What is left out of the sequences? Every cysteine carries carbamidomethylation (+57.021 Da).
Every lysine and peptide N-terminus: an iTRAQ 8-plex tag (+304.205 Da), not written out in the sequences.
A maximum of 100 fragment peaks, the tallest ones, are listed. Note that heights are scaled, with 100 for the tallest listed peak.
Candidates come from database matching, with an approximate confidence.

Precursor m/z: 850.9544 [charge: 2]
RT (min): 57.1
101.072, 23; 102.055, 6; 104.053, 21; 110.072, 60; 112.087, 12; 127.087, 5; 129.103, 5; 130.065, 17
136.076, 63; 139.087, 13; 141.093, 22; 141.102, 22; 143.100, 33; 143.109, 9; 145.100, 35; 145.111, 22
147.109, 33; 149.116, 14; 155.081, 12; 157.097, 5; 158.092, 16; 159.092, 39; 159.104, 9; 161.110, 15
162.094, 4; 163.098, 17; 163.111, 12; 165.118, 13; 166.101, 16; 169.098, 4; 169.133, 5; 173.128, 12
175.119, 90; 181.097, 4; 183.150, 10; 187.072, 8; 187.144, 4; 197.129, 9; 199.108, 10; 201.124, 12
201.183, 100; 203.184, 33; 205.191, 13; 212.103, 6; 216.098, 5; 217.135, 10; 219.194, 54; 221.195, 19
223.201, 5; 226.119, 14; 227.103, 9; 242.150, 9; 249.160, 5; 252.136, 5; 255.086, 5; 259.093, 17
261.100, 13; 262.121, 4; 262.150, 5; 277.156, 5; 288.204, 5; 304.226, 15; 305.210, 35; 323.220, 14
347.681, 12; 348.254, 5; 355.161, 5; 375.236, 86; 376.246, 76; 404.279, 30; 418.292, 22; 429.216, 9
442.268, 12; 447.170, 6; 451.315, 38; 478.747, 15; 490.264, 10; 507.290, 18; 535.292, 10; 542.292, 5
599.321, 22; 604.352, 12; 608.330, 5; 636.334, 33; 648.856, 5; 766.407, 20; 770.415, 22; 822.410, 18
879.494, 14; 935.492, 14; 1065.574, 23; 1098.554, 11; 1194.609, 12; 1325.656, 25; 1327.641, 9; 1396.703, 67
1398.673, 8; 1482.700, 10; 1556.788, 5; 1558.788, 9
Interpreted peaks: 175.119 y1+; 288.204 y2+; 375.236 y3+; 490.264 y4+; 766.407 y6+; 879.494 y7+; 1065.574 y8+; 1194.609 y9+; 1325.656 y10+; 376.246 b1+; 507.290 b2+; 636.334 b3+; 822.410 b4+; 935.492 b5+; 1098.554 b6+; 158.092 y1-NH3+; 348.254 a1+; 608.330 a3+; 429.216 internal-EWI; 447.170 internal-MEW; 102.055 immonium E; 104.053 immonium M; 112.087 immonium R-NH3; 136.076 immonium Y; 159.092 immonium W; 305.210 whole tag
Best candidate: AMEWIYIDSLR
Reliability: confident
Elemental formula: C71[13C]7H121N18[15N]O21S
Precursor mass error: +1.9 ppm
Source protein: Uncharacterized protein (PCOR1329_LOCUS80211, A0ABN9XVG7)
Residues: 588-598
Order taken from the database: none

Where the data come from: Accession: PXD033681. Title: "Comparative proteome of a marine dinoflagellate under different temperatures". Sample organism: Prorocentrum donghaiense. Trizol protein extraction, reduction/alkylation, trypsin digestion, C18 desalting, iTRAQ 8-plex labelling, high-pH reversed-phase fractionation, nano-LC-MS/MS on a Q Exactive. The sample: material: cells; medium: K medium in filtered seawater (30 psu); itraq mix: 19, 22, 25 and 28 °C, two biological replicates each. Peptides were produced with trypsin as the protease. MS/MS on Q Exactive, fragmentation by HCD.